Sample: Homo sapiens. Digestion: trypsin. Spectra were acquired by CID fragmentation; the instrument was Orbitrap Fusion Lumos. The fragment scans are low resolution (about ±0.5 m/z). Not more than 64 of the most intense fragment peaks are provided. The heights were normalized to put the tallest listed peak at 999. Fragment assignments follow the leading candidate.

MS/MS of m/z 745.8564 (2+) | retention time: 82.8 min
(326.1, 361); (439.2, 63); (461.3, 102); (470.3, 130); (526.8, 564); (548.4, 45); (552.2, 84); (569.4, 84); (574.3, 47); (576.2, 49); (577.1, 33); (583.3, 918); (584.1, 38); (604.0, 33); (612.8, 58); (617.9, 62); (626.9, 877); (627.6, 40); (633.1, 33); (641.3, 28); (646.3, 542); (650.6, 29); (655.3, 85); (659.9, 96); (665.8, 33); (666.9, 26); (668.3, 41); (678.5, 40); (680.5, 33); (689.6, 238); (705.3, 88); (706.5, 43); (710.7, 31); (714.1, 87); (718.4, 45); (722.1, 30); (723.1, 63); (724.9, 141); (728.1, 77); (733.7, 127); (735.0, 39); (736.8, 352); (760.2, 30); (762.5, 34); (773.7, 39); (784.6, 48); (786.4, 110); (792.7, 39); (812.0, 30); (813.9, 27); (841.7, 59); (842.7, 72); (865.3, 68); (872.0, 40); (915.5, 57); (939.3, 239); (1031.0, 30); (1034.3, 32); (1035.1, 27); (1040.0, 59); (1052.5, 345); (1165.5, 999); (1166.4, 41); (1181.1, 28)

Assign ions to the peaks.
b8 at 1165.5 | y3 at 326.1 | parent-H2O 2+ at 736.8 | b7 at 1052.5 | b6 at 939.3 | y7 at 786.4 | b4 at 705.3 | y5 at 552.2 | y4 at 439.2 | y8 at 915.5 | b3 at 576.2 | a3 at 548.4 | b8 isotope at 1166.4

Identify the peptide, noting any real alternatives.
  (+229.16)-SQMESM(+15.99)LISGY, confident, 99%

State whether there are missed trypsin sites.
Count: 0.

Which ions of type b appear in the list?
b3, b4, b6, b7 and b8.

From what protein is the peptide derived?
T-complex protein 1 subunit alpha (TCP1, P17987), residues 204 to 214.